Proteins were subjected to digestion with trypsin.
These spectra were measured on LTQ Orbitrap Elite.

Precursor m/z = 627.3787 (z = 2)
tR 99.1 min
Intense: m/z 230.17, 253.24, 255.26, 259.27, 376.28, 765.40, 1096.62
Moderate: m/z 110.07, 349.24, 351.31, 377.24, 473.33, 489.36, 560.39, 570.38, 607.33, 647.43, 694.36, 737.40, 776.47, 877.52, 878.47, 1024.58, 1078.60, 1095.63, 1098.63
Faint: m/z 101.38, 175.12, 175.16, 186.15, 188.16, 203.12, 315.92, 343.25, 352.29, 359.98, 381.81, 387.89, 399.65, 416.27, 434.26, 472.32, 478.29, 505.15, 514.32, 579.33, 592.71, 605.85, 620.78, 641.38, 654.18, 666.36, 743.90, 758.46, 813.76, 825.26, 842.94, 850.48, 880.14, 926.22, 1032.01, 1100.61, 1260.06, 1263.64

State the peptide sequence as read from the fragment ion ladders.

Precursor record: m/z 627.3787 | charge 2+ | neutral mass 1252.743 Da.

Reading from the C-terminal end, the y series starts at water plus a proton (19.018):
y1 376.28: +357.26 = K(+229.16)
y2 489.36: +113.08 = L/I
y3 560.39: +71.03 = A
y4 647.43: +87.04 = S
y5 776.47: +129.04 = E
y6 877.52: +101.05 = T
What is left from the last y ion to MH+: 376.23 = F with the terminal +229.16

The b series goes from the N-terminus, and its starting value is a proton (1.007):
b1 377.24: +376.23 = F with the terminal +229.16
b2 478.29: +101.05 = T
b3 607.33: +129.04 = E
b4 694.36: +87.03 = S
b5 765.40: +71.04 = A
b6 878.47: +113.07 = L/I
Difference between MH+ less water and the last b ion: 357.27 = K(+229.16)

Match: [+229.1629]-FTESAIK[+229.1629], calculated mass 1252.743 Da. Note that the steps do not separate L from I.

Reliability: 99%
Annotation: 230.17 is tag ion, 349.24 is a1, 376.28 is y1, 377.24 is b1, 478.29 is b2, 489.36 is y2, 560.39 is y3, 579.33 is a3, 607.33 is b3, 647.43 is y4, 666.36 is a4, 694.36 is b4, 737.40 is a5, 758.46 is y5-H2O, 765.40 is b5, 776.47 is y5, 877.52 is y6, 878.47 is b6